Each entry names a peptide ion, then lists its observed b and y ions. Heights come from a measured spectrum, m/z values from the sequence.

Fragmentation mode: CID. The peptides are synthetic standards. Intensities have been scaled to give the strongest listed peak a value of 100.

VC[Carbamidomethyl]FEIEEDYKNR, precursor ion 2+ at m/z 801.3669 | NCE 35
x:1427.615, height:4, ann:b11;
x:1342.627, height:48, ann:y10;
x:1313.572, height:3, ann:b10;
x:1195.559, height:26, ann:y9;
x:1185.477, height:6, ann:b9;
x:1066.516, height:60, ann:y8;
x:1022.414, height:16, ann:b8;
x:953.432, height:100, ann:y7;
x:907.387, height:5, ann:b7;
x:824.390, height:53, ann:y6;
x:778.344, height:9, ann:b6;
x:751.833, height:49, ann:y11^2;
x:714.311, height:1, ann:b11^2;
x:695.347, height:34, ann:y5;
x:671.817, height:61, ann:y10^2;
x:649.301, height:11, ann:b5;
x:598.283, height:3, ann:y9^2;
x:580.320, height:58, ann:y4;
x:536.217, height:19, ann:b4;
x:533.762, height:4, ann:y8^2;
x:477.220, height:1, ann:y7^2;
x:417.257, height:9, ann:y3;
x:407.175, height:7, ann:b3;
x:289.162, height:8, ann:y2;
x:260.106, height:11, ann:b2

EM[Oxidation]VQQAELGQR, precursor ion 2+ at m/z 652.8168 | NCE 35
x:1175.584, height:1, ann:y10;
x:1130.515, height:5, ann:b10;
x:1028.548, height:21, ann:y9;
x:1002.456, height:3, ann:b9;
x:945.435, height:16, ann:b8;
x:929.480, height:38, ann:y8;
x:832.351, height:12, ann:b7;
x:801.421, height:75, ann:y7;
x:703.308, height:8, ann:b6;
x:673.363, height:92, ann:y6;
x:632.271, height:7, ann:b5;
x:602.326, height:73, ann:y5;
x:588.296, height:2, ann:y10^2;
x:514.778, height:15, ann:y9^2;
x:504.212, height:5, ann:b4;
x:473.283, height:100, ann:y4;
x:465.244, height:16, ann:y8^2;
x:401.214, height:1, ann:y7^2;
x:376.154, height:6, ann:b3;
x:360.199, height:97, ann:y3;
x:303.178, height:11, ann:y2;
x:277.085, height:7, ann:b2

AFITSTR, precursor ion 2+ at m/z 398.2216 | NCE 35
x:724.399, height:1, ann:y6;
x:621.324, height:1, ann:b6;
x:577.330, height:100, ann:y5;
x:520.277, height:1, ann:b5;
x:464.246, height:63, ann:y4;
x:433.245, height:10, ann:b4;
x:363.199, height:17, ann:y3;
x:332.197, height:30, ann:b3;
x:289.169, height:12, ann:y5^2;
x:276.167, height:3, ann:y2;
x:232.627, height:1, ann:y4^2;
x:219.113, height:50, ann:b2;
x:175.119, height:1, ann:y1

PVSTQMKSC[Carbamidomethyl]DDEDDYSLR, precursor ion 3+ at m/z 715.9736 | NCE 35
x:1633.647, height:1, ann:y13;
x:1502.606, height:1, ann:y12;
x:1493.588, height:1, ann:b13;
x:1378.561, height:1, ann:b12;
x:1374.511, height:3, ann:y11;
x:1287.479, height:2, ann:y10;
x:1249.519, height:1, ann:b11;
x:1134.492, height:1, ann:b10;
x:1127.449, height:4, ann:y9;
x:1024.930, height:10, ann:y17^2;
x:1012.422, height:6, ann:y8;
x:986.401, height:1, ann:b17^2;
x:975.396, height:100, ann:y16^2;
x:931.880, height:9, ann:y15^2;
x:897.395, height:6, ann:y7;
x:886.343, height:1, ann:b15^2;
x:881.356, height:4, ann:y14^2;
x:859.434, height:1, ann:b8;
x:817.327, height:11, ann:y13^2;
x:804.811, height:6, ann:b14^2;
x:772.402, height:3, ann:b7;
x:768.352, height:11, ann:y6;
x:751.807, height:5, ann:y12^2;
x:747.298, height:3, ann:b13^2;
x:689.784, height:4, ann:b12^2;
x:653.325, height:10, ann:y5;
x:644.307, height:5, ann:b6;
x:644.243, height:5, ann:y10^2;
x:567.750, height:5, ann:b10^2;
x:564.228, height:1, ann:y9^2;
x:538.298, height:14, ann:y4;
x:513.267, height:3, ann:b5;
x:510.236, height:1, ann:b9^2;
x:506.715, height:1, ann:y8^2;
x:449.201, height:1, ann:y7^2;
x:430.221, height:1, ann:b8^2;
x:385.208, height:1, ann:b4;
x:375.235, height:2, ann:y3;
x:288.203, height:1, ann:y2;
x:284.160, height:3, ann:b3

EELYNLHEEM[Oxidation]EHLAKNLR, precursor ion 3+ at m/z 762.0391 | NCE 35
x:1570.648, height:1, ann:b12;
x:1433.589, height:5, ann:b11;
x:1385.684, height:2, ann:y11;
x:1256.642, height:2, ann:y10;
x:1157.511, height:3, ann:b9;
x:1127.599, height:4, ann:y9;
x:1078.034, height:9, ann:y17^2;
x:1028.468, height:5, ann:b8;
x:998.957, height:3, ann:b16^2;
x:980.564, height:6, ann:y8;
x:956.970, height:87, ann:y15^2;
x:941.936, height:1, ann:b15^2;
x:899.426, height:9, ann:b7;
x:877.888, height:8, ann:b14^2;
x:875.439, height:100, ann:y14^2;
x:851.521, height:14, ann:y7;
x:842.370, height:14, ann:b13^2;
x:818.417, height:57, ann:y13^2;
x:785.828, height:16, ann:b12^2;
x:762.367, height:4, ann:b6;
x:761.875, height:4, ann:y12^2;
x:717.298, height:14, ann:b11^2;
x:714.462, height:43, ann:y6;
x:693.346, height:43, ann:y11^2;
x:652.777, height:5, ann:b10^2;
x:649.283, height:8, ann:b5;
x:628.824, height:11, ann:y10^2;
x:601.378, height:59, ann:y5;
x:579.259, height:4, ann:b9^2;
x:564.303, height:8, ann:y9^2;
x:535.240, height:4, ann:b4;
x:530.341, height:22, ann:y4;
x:450.217, height:1, ann:b7^2;
x:426.264, height:21, ann:y7^2;
x:402.246, height:6, ann:y3;
x:372.177, height:11, ann:b3;
x:301.193, height:4, ann:y5^2;
x:288.203, height:1, ann:y2;
x:259.092, height:7, ann:b2

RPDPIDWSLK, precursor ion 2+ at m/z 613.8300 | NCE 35
x:1080.547, height:18, ann:b9;
x:1070.552, height:4, ann:y9;
x:973.499, height:12, ann:y8;
x:967.463, height:13, ann:b8;
x:880.431, height:6, ann:b7;
x:858.472, height:100, ann:y7;
x:761.419, height:1, ann:y6;
x:694.352, height:81, ann:b6;
x:648.335, height:3, ann:y5;
x:579.325, height:4, ann:b5;
x:540.777, height:1, ann:b9^2;
x:535.779, height:1, ann:y9^2;
x:533.308, height:74, ann:y4;
x:487.253, height:1, ann:y8^2;
x:484.235, height:2, ann:b8^2;
x:466.241, height:1, ann:b4;
x:440.719, height:1, ann:b7^2;
x:429.740, height:1, ann:y7^2;
x:381.213, height:1, ann:y6^2;
x:369.188, height:72, ann:b3;
x:347.680, height:5, ann:b6^2;
x:347.229, height:5, ann:y3;
x:324.671, height:1, ann:y5^2;
x:290.166, height:1, ann:b5^2;
x:260.197, height:5, ann:y2;
x:254.161, height:15, ann:b2

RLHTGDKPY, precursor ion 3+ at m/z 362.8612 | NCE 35
x:808.442, height:1, ann:b7;
x:680.347, height:16, ann:b6;
x:680.325, height:16, ann:y6;
x:579.277, height:34, ann:y5;
x:522.256, height:15, ann:y4;
x:465.738, height:1, ann:y8^2;
x:453.251, height:37, ann:b8^2;
x:409.196, height:9, ann:y7^2;
x:407.251, height:61, ann:b3;
x:407.229, height:61, ann:y3;
x:404.725, height:13, ann:b7^2;
x:340.677, height:100, ann:b6^2;
x:340.666, height:100, ann:y6^2;
x:290.142, height:4, ann:y5^2;
x:283.164, height:9, ann:b5^2;
x:279.134, height:17, ann:y2;
x:270.192, height:14, ann:b2;
x:261.632, height:1, ann:y4^2;
x:254.653, height:22, ann:b4^2;
x:204.129, height:17, ann:b3^2;
x:204.118, height:17, ann:y3^2;
x:182.081, height:17, ann:y1

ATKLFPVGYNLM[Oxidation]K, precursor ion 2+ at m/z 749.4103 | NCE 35
x:1351.708, height:4, ann:b12;
x:1325.729, height:1, ann:y11;
x:1204.672, height:2, ann:b11;
x:1197.634, height:18, ann:y10;
x:1091.588, height:2, ann:b10;
x:1084.550, height:49, ann:y9;
x:977.545, height:4, ann:b9;
x:937.481, height:100, ann:y8;
x:840.428, height:3, ann:y7;
x:814.482, height:18, ann:b8;
x:757.461, height:3, ann:b7;
x:741.360, height:22, ann:y6;
x:684.339, height:4, ann:y5;
x:676.358, height:9, ann:b12^2;
x:663.368, height:20, ann:y11^2;
x:658.392, height:3, ann:b6;
x:602.840, height:3, ann:b11^2;
x:599.320, height:1, ann:y10^2;
x:561.340, height:43, ann:b5;
x:546.298, height:1, ann:b10^2;
x:521.275, height:4, ann:y4;
x:489.276, height:2, ann:b9^2;
x:469.244, height:1, ann:y8^2;
x:414.271, height:23, ann:b4;
x:407.745, height:2, ann:b8^2;
x:407.232, height:2, ann:y3;
x:379.234, height:2, ann:b7^2;
x:371.184, height:1, ann:y6^2;
x:301.187, height:4, ann:b3;
x:294.148, height:1, ann:y2

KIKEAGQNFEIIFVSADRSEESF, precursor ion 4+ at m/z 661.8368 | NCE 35
x:1386.654, height:1, ann:y12;
x:1371.763, height:1, ann:b12;
x:1273.570, height:1, ann:y11;
x:1258.679, height:1, ann:b11;
x:1258.619, height:1, ann:y22^2;
x:1196.611, height:1, ann:b21^2;
x:1145.595, height:1, ann:b10;
x:1132.089, height:1, ann:b20^2;
x:1126.501, height:1, ann:y10;
x:1073.508, height:1, ann:y19^2;
x:1067.568, height:1, ann:b19^2;
x:1037.990, height:1, ann:y18^2;
x:1027.433, height:4, ann:y9;
x:1024.052, height:1, ann:b18^2;
x:1016.552, height:1, ann:b9;
x:1009.479, height:4, ann:y17^2;
x:946.002, height:2, ann:b17^2;
x:945.449, height:2, ann:y16^2;
x:940.401, height:3, ann:y8;
x:888.488, height:4, ann:b16^2;
x:888.428, height:4, ann:y15^2;
x:869.484, height:5, ann:b8;
x:869.364, height:5, ann:y7;
x:852.970, height:8, ann:b15^2;
x:839.415, height:6, ann:y22^3;
x:827.087, height:76, ann:b22^3;
x:814.894, height:1, ann:y14^2;
x:809.454, height:16, ann:b14^2;
x:801.720, height:5, ann:y21^3;
x:798.076, height:100, ann:b21^3;
x:759.919, height:20, ann:b13^2;
x:755.441, height:52, ann:b7;
x:754.337, height:2, ann:y6;
x:712.048, height:12, ann:b19^3;
x:693.830, height:1, ann:y12^2;
x:686.385, height:16, ann:b12^2;
x:683.037, height:16, ann:b18^3;
x:637.288, height:3, ann:y11^2;
x:631.004, height:4, ann:b17^3;
x:629.843, height:8, ann:b11^2;
x:627.382, height:2, ann:b6;
x:598.235, height:6, ann:y5;
x:573.301, height:3, ann:b10^2;
x:570.361, height:3, ann:b5;
x:568.982, height:5, ann:b15^3;
x:563.754, height:8, ann:y10^2;
x:539.971, height:7, ann:b14^3;
x:514.220, height:6, ann:y9^2;
x:511.203, height:1, ann:y4;
x:506.949, height:7, ann:b13^3;
x:499.324, height:1, ann:b4;
x:470.704, height:1, ann:y8^2;
x:457.926, height:2, ann:b12^3;
x:435.246, height:1, ann:b8^2;
x:435.185, height:1, ann:y7^2;
x:420.231, height:1, ann:b11^3;
x:382.161, height:4, ann:y3;
x:378.224, height:1, ann:b7^2;
x:370.281, height:1, ann:b3;
x:339.522, height:1, ann:b9^3;
x:314.195, height:1, ann:b6^2;
x:253.118, height:8, ann:y2;
x:252.485, height:1, ann:b7^3;
x:250.166, height:1, ann:b4^2;
x:242.186, height:1, ann:b2;
x:209.799, height:1, ann:b6^3